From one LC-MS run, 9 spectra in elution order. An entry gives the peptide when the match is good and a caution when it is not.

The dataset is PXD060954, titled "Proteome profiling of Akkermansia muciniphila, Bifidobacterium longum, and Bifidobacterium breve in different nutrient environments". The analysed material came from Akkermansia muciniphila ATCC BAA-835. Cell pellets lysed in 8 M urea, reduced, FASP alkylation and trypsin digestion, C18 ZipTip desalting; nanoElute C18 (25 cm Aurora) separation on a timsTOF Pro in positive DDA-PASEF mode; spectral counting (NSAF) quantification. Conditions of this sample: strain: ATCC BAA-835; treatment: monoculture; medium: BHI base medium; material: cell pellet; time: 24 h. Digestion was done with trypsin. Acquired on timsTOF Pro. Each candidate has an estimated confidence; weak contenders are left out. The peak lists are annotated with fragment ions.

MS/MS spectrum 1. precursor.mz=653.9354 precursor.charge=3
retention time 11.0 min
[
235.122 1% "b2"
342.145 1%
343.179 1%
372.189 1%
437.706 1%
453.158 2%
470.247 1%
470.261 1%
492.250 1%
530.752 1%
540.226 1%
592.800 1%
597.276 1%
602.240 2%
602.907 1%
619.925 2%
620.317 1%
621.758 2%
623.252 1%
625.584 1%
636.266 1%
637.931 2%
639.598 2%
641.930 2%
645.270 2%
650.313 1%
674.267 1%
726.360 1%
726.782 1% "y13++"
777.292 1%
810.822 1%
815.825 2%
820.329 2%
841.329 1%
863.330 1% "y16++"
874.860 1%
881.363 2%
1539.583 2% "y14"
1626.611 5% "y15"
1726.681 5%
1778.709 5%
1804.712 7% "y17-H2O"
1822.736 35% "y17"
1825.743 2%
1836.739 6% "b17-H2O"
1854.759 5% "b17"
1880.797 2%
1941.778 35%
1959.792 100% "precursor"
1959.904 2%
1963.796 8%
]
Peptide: HPVSSPMTAEEGTAFHHS, carrying a calcium ion in place of two protons (+37.947 Da) at an undetermined site (0.40)

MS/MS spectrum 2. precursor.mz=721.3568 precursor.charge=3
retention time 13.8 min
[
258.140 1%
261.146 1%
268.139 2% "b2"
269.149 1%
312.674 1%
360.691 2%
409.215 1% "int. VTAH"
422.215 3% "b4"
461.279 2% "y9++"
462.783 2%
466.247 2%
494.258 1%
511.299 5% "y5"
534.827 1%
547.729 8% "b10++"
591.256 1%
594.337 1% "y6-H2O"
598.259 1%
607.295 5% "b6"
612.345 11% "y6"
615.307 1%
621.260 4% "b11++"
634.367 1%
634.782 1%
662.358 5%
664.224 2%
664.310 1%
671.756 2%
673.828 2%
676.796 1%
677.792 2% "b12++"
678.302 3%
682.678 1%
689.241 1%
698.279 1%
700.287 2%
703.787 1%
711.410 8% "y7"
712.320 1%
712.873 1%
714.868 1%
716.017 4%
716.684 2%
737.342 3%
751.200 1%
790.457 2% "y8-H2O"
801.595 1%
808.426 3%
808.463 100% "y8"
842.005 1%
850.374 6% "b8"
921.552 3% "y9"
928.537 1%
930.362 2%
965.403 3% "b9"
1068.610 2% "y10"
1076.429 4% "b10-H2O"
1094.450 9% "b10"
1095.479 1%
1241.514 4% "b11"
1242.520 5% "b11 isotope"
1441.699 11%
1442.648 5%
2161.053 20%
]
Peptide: (pyro)-ERPGANENDEFIPVTAHGVK (0.35); alternatively (pyro)-ERPGANENDEFLPVTAHGVK (0.35)

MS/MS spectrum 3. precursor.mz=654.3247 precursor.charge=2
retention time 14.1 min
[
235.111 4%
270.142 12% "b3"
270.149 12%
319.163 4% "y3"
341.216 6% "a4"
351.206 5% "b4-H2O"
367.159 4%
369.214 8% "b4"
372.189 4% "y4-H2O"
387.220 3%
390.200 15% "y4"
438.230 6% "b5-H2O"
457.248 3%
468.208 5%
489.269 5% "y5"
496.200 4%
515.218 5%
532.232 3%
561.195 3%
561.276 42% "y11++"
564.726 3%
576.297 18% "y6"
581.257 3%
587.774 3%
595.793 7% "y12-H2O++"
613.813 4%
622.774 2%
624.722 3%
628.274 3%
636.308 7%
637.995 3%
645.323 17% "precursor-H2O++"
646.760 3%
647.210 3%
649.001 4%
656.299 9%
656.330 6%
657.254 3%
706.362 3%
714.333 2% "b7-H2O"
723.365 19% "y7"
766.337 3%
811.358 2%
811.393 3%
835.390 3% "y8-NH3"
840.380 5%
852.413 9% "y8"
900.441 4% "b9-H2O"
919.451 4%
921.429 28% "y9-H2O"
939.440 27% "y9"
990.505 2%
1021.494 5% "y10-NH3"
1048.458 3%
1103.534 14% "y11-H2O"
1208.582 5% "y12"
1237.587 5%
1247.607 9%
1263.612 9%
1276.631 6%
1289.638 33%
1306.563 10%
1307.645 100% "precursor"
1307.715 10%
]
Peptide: VST(-h2o)VSEFSVADGK (0.70); alternatively VS(-h2o)TVSEFSVADGK (0.10); alternatively VSTVS(-h2o)EFSVADGK (0.05)

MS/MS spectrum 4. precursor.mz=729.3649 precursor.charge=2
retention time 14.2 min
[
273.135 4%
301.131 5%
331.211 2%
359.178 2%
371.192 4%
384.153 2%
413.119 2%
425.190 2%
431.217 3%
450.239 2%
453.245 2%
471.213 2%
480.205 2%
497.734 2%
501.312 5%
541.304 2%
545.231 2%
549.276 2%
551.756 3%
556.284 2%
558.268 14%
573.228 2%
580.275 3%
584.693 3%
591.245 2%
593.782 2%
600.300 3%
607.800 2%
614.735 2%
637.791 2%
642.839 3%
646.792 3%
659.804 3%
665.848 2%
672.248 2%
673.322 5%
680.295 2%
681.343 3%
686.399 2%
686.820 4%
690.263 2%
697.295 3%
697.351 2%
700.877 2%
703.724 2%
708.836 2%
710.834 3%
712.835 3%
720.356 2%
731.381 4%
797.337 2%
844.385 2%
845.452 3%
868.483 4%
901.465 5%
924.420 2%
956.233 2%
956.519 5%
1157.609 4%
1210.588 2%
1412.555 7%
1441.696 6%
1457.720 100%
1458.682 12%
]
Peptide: none found

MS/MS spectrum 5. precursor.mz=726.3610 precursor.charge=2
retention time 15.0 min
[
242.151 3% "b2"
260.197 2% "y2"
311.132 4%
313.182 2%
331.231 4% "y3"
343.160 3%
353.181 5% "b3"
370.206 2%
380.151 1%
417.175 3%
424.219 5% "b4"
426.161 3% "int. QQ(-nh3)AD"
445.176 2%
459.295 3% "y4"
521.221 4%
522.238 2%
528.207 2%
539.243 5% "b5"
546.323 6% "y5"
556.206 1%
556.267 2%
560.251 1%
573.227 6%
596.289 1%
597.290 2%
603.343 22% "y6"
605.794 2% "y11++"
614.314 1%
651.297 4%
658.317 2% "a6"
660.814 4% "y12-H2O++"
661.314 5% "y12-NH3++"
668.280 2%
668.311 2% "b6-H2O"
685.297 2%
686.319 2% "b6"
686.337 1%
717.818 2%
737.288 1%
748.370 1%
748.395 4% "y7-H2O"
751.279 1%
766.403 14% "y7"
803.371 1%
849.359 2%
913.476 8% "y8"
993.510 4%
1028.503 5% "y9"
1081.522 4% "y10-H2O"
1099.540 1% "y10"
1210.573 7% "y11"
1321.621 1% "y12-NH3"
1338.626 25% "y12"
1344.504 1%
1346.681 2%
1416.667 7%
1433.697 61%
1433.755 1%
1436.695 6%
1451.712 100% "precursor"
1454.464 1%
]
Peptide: LQQ(-nh3)ADFYGSQALK (0.70)

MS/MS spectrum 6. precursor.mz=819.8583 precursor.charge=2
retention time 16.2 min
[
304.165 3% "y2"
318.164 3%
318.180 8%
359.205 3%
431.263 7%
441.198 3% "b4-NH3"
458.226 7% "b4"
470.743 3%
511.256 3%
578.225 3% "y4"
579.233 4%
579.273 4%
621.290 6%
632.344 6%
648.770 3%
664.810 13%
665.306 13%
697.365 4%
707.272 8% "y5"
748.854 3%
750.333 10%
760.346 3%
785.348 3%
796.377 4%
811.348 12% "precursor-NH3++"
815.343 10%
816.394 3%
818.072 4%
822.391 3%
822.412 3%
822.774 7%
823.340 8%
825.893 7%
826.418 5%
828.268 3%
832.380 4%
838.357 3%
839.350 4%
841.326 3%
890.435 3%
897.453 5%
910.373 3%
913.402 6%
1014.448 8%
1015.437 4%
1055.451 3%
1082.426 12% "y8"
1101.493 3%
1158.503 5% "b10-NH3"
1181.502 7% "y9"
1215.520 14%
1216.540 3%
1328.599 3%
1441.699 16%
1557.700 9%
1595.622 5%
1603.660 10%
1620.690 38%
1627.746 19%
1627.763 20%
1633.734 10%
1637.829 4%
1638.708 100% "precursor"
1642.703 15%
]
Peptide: QDTIVDM(ox)LENC(cam)ER (0.55)

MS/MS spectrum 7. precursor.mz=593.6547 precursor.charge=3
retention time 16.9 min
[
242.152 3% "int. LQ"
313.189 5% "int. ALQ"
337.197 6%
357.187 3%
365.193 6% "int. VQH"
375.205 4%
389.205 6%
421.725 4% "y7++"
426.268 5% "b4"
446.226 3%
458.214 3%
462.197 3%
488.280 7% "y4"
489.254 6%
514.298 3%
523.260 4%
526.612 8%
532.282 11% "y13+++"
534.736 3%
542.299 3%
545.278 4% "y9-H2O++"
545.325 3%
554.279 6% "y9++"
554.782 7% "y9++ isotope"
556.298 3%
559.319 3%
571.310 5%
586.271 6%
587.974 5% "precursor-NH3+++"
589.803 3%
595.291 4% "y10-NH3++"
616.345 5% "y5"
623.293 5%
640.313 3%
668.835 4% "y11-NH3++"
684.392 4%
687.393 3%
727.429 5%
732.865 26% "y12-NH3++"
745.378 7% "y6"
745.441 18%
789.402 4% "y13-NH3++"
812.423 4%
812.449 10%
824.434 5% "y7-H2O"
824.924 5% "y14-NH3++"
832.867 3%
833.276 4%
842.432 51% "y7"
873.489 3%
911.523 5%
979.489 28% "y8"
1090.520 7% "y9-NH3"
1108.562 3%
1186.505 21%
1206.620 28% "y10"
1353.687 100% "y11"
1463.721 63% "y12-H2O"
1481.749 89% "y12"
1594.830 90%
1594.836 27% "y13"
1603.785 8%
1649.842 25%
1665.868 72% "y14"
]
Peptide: IALQFVQHPEQAELR (0.99)
Intensity explained: 67% | Stretches of unproven order: A12-R15

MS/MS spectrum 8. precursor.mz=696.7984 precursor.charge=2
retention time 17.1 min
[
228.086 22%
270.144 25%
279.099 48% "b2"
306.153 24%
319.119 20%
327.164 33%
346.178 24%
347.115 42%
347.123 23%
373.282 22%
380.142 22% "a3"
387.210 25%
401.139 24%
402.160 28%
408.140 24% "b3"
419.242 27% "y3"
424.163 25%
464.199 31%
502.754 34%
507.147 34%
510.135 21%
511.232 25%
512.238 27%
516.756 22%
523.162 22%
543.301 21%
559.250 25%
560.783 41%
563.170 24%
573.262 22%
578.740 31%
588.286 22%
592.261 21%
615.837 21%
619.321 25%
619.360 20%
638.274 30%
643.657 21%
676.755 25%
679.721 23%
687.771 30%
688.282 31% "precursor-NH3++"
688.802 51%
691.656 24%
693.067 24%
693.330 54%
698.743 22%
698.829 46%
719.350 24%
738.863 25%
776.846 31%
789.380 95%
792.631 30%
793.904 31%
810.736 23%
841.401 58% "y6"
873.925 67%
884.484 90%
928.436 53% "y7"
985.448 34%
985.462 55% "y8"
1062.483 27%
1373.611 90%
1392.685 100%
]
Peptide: YDEGSFQM(ox)LMR (0.80)

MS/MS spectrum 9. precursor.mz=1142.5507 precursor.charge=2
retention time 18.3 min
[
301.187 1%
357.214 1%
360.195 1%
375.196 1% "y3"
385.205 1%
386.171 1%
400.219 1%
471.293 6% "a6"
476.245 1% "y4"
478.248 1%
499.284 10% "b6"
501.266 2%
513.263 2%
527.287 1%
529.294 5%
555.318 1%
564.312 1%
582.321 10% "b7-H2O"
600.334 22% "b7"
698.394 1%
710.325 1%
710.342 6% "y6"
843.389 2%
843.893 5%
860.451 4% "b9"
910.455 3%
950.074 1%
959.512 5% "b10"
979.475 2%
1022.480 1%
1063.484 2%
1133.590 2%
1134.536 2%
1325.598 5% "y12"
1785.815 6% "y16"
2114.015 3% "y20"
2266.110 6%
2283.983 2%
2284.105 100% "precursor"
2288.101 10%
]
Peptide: VAASGLTPYVTEN(deam)GNVSFTEAR (0.65); alternatively VAASGLTPYVTENGN(deam)VSFTEAR (0.15)